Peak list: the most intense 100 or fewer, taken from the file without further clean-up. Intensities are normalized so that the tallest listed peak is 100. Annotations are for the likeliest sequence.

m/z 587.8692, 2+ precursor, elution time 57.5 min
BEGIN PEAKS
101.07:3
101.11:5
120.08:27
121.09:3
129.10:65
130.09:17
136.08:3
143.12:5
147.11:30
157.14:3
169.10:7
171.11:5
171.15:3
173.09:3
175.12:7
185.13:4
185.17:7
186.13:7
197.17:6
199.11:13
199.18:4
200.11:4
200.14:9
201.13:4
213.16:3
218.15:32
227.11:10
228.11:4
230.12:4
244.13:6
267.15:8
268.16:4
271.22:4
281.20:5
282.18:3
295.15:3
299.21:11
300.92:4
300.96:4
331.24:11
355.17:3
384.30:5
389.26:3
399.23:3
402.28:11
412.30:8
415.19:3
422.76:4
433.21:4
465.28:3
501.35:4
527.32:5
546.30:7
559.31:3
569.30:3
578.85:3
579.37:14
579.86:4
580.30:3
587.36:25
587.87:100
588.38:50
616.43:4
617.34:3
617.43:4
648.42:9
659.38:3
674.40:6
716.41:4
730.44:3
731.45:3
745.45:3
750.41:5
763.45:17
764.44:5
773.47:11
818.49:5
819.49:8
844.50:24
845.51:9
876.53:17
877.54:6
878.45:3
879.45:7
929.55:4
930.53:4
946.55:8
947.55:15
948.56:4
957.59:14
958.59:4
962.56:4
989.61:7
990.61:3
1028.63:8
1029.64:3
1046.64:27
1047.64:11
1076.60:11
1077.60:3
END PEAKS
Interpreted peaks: y1 at 147.11 | y2 at 218.15 | y3 at 331.24 | y4 at 402.28 | y5 at 501.35 | y6 at 648.42 | y7 at 763.45 | y8 at 876.53 | y9 at 989.61 | y10 at 1046.64 | b2 at 186.13 | b3 at 299.21 | b4 at 412.30 | b5 at 527.32 | b6 at 674.40 | b7 at 773.47 | b8 at 844.50 | b8 2+ at 422.76 | b9 at 957.59 | b10 at 1028.63 | y1-H2O at 129.10 | y1-NH3 at 130.09 | y2-H2O at 200.14 | y2-NH3 at 201.13 | b2-NH3 at 169.10 | b3-H2O at 281.20 | b3-NH3 at 282.18 | a1 at 101.11 | a3 at 271.22 | a4 at 384.30 | precursor 2+ at 587.87 | internal-GI-CO at 143.12 | internal-AL-CO at 157.14 | internal-GI at 171.11 | internal-AL at 185.13 | internal-GILD at 399.23 | internal-DFVA at 433.21 | F immonium at 120.08 | F immonium isotope at 121.09 | precursor 2+ isotope at 588.38 | y7 isotope at 764.44 | b8 isotope at 845.51 | y8 isotope at 877.54 | b9 isotope at 958.59 | y9 isotope at 990.61 | b10 isotope at 1029.64 | y10 isotope at 1047.64
Match: KGILDFVALAK (99%)
Modifications: none | Elemental formula: C56H95N13O14 | Monoisotopic mass: 1173.7121 Da | Precursor error: +10.0 ppm | Matched intensity: 69% | Observed mass: 1173.724 Da

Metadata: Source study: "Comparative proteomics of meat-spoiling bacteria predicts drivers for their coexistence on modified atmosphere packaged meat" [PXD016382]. Recorded for this sample: material: bacterial cells; medium: meat simulation medium; time: exponential growth phase. Proteins were cut into peptides with trypsin. Instrument used: Q Exactive HF-X. Fragmentation used: HCD.